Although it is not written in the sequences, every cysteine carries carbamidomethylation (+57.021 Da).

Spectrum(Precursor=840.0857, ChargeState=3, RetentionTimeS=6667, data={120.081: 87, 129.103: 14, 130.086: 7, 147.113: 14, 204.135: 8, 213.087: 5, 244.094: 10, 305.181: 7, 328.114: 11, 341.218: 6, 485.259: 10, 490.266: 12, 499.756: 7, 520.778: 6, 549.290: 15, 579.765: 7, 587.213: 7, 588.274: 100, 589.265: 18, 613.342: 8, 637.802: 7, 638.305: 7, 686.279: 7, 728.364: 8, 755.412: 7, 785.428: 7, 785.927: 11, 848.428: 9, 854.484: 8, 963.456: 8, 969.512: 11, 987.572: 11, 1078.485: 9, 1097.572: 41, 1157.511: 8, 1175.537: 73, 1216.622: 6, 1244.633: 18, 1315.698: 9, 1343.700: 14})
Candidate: AAVGASRAAVDAGFVPN(+0.98)DMQVGQTGK (confidence 99%)
Chemical formula: C106H172N32O37S
Calculated mass: 2517.2282 Da
Bonds covered: 15 of 25
Species: Homo sapiens
Neutral mass: 2517.235 Da
Residues the ladder does not order: A1-R7, M19-V21, G22-Q23
Labelled peaks:
| m/z | ion |
|---|---|
| 147.11 | y1 |
| 204.14 | y2 |
| 305.18 | y3 |
| 490.27 | y5 |
| 848.43 | y8 |
| 963.46 | y9 |
| 1078.49 | y10 |
| 1175.54 | y11 |
| 588.27 | y11++ |
| 637.80 | y12++ |
| 613.34 | b7 |
| 755.41 | b9 |
| 854.48 | b10 |
| 969.51 | b11 |
| 485.26 | b11++ |
| 520.78 | b12++ |
| 1097.57 | b13 |
| 549.29 | b13++ |
| 1244.63 | b14 |
| 1343.70 | b15 |
| 129.10 | y1-H2O |
| 130.09 | y1-NH3 |
| 579.77 | y11-NH3++ |
| 213.09 | int. PN(+0.98) |
| 244.09 | int. DAG |
| 328.11 | int. PN(+0.98)D |
| 587.21 | int. PN(+0.98)DMQ |
| 686.28 | int. PN(+0.98)DMQV |
| 120.08 | immonium F |
| 638.31 | y12++ iso1 |

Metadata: The material is from Homo sapiens. MS2 fragmentation method: HCD.